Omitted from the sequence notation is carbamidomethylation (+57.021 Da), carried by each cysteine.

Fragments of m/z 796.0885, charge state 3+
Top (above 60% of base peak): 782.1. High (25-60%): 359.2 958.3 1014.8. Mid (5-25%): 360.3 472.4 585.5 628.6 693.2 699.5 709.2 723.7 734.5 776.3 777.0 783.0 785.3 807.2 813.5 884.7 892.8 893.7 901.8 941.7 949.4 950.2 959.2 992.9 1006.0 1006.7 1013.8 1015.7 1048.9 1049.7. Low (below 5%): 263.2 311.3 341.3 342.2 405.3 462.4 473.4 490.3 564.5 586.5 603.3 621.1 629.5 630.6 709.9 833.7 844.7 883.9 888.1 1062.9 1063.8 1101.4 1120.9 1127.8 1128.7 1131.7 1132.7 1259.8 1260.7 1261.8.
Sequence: FDVQLK(+43.01)DLEKWQNNLLPSR
Assignment confidence: 85%
Share of listed intensity explained: 47% | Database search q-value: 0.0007 | Observed mass: 2385.244 Da
Fragment assignments: 263.2 b2; 359.2 y3; 360.3 y3 isotope; 472.4 y4; 490.3 b4; 564.5 y9^2; 603.3 b5; 628.6 y10^2; 630.6 b10^2; 693.2 y11^2; 699.5 y6; 709.2 y17^3 or b17^3; 723.7 b11^2; 807.2 y13^2; 813.5 y7; 844.7 b13^2; 892.8 y14^2 or b14-H2O^2; 901.8 b14^2; 941.7 y8; 949.4 y15^2 or b15-H2O^2; 958.3 b15^2; 1006.0 b16-H2O^2 or b16-NH3^2; 1014.8 b16^2; 1127.8 y9; 1128.7 y9 isotope; 1131.7 b9; 1132.7 b9 isotope; 1259.8 b10; 1260.7 b10 isotope

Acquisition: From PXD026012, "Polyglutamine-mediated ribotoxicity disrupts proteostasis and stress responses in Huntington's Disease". Species listed for the study: Homo sapiens and Mus musculus. Conditions of this sample: method: CID, ion trap MS/MS peak list (MaxQuant). The sample was digested using trypsin. MS2 resolution: low (0.5 m/z tolerance).